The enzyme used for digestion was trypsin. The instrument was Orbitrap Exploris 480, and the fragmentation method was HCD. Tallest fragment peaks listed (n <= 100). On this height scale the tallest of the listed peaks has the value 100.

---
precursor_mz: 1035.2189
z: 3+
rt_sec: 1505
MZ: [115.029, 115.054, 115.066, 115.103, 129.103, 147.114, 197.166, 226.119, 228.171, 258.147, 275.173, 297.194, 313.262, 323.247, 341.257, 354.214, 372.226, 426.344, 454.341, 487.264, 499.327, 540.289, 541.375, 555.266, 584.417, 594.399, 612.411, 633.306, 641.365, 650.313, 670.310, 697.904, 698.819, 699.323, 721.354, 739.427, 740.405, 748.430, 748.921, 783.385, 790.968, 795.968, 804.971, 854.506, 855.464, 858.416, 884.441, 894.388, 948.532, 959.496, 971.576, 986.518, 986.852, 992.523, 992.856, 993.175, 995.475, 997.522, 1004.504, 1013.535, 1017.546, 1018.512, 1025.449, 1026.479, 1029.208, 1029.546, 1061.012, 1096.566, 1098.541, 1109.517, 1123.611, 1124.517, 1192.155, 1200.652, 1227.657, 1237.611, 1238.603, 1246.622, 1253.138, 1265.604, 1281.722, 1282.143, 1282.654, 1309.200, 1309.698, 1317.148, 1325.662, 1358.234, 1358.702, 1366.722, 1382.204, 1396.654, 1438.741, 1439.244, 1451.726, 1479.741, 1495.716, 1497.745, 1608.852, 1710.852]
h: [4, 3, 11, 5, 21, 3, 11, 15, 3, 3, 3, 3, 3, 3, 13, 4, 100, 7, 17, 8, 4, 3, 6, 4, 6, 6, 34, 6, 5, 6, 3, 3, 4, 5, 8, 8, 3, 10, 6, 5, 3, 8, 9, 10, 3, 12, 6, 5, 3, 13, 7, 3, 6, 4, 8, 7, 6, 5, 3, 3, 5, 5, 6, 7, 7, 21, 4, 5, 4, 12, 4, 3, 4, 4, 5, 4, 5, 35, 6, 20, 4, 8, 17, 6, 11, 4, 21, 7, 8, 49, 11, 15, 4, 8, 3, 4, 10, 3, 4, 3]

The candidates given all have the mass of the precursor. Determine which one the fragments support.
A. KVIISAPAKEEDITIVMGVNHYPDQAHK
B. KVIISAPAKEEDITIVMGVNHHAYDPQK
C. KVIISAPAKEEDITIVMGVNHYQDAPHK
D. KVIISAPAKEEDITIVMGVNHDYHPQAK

Best fit: B

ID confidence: 99%
Fragment annotation:
ion	m/z
y1	147.114
y2	275.173
y3	372.226
y5	650.313
y6	721.354
y7	858.416
y8	995.475
y9	1109.517
y9^2	555.266
y11	1265.604
y11^2	633.306
y12	1396.654
y12^2	698.819
y13	1495.716
y19^2	1098.541
y22^2	1246.622
y23^2	1282.143
y24^2	1325.662
y25^2	1382.204
y26^2	1438.741
y26^3	959.496
y27^3	992.523
b2	228.171
b3	341.257
b4	454.341
b5	541.375
b6	612.411
b12	1281.722
b12^2	641.365
b13^2	697.904
b14^2	748.430
b15^2	804.971
b16^2	854.506
b18^2	948.532
b21^2	1123.611
b22^2	1192.155
b23^2	1227.657
b24^2	1309.200
b25^2	1366.722
y1-18	129.103
y2-17	258.147
y3-18	354.214
y22-18^2	1237.611
y24-17^2	1317.148
y27-17^2	1479.741
b3-18	323.247
b6-18	594.399
b14-18^2	739.427
b15-18^2	795.968
a3	313.262
a4	426.344
a6	584.417
precursor-18^3	1029.208
precursor-17^3	1029.546
int. PQ	226.119
int. PAK	297.194
int. PAKEED	670.310
y12^2+i	699.323
y27^3+i	992.856
y23^2+i	1282.654
b24^2+i	1309.698
y26^2+i	1439.244